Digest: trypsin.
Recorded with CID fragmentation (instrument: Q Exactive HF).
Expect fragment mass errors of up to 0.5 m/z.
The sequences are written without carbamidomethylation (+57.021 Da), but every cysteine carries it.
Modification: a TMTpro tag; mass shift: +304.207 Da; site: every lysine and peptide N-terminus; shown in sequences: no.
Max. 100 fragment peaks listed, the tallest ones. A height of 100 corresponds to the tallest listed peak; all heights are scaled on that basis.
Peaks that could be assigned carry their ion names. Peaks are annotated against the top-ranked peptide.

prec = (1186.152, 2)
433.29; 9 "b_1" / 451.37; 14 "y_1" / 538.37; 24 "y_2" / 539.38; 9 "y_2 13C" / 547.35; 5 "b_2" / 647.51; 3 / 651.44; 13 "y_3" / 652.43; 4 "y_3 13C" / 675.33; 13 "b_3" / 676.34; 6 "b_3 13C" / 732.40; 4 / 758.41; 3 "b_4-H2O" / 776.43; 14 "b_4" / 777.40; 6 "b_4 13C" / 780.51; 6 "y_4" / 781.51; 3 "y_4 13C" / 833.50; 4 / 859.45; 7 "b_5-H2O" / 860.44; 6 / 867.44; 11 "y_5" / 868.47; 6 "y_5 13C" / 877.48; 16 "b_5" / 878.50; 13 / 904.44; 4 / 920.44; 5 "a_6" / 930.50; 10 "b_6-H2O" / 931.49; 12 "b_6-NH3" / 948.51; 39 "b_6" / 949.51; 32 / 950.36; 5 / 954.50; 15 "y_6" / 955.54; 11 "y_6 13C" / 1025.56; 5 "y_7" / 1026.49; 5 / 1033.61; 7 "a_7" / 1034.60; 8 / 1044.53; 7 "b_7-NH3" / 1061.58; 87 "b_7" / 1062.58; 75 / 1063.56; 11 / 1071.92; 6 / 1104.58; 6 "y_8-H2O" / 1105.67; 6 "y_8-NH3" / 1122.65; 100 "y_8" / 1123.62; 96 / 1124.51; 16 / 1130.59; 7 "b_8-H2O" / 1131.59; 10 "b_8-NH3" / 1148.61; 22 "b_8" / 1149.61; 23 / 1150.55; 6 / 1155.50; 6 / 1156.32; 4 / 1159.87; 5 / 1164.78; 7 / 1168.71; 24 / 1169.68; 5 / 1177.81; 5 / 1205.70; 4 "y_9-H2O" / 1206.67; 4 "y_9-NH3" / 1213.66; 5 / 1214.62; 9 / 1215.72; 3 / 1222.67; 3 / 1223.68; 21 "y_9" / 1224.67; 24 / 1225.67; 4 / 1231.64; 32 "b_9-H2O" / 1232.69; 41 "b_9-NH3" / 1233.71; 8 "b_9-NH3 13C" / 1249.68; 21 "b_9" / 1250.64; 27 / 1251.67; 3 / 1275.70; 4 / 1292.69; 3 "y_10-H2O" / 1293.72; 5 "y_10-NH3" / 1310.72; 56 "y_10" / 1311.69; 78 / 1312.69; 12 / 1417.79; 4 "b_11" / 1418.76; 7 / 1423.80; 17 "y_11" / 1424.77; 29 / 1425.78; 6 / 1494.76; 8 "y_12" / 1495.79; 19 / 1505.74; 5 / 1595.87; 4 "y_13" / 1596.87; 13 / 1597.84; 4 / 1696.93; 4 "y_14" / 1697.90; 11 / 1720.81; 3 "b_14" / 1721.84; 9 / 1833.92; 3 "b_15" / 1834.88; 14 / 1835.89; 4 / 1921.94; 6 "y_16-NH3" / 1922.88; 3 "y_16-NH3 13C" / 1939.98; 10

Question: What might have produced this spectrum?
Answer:
* QNQTTAISTPASSEISK (99%)

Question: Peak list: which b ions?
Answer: b1, b2, b3, b4, b5, b6, b7, b8, b9, b11, b14 and b15.